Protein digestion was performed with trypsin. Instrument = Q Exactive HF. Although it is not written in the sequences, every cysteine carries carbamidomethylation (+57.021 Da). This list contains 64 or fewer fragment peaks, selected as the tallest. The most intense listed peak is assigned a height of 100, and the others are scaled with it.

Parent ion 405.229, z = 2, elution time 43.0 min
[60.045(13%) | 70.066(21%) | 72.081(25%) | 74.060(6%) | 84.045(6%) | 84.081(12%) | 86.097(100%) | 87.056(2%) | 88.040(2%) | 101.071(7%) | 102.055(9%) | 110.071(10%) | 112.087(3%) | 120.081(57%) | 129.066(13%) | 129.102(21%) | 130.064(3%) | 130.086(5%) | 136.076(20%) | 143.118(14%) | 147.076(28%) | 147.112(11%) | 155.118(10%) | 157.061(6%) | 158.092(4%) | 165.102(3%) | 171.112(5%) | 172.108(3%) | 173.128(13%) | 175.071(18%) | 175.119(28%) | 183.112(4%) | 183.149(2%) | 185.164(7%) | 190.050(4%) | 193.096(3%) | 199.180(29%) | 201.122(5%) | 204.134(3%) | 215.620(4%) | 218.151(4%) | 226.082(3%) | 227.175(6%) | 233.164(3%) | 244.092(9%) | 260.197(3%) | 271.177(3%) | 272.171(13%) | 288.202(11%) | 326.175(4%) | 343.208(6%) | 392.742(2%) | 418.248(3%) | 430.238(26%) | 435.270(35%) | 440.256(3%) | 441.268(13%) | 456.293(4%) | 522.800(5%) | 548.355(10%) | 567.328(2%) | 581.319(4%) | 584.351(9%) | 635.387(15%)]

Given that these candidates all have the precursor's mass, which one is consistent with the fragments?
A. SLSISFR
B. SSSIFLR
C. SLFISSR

Choice B, SSSIFLR.

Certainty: 99%
Ions assigned: a_1 = 60.045, L/I immonium = 86.097, R-NH3 immonium = 112.087, F immonium = 120.081, a_2 = 147.076, b_2-H2O = 157.061, y_1-NH3 = 158.092, int. SI-CO = 173.128, b_2 = 175.071, y_1 = 175.119, int. SI-H2O = 183.112, int. SI = 201.122, b_3-H2O = 244.092, y_2-NH3 = 271.177, y_2 = 288.202, y_3-NH3 = 418.248, y_3 = 435.270, y_4 = 548.355, y_5 = 635.387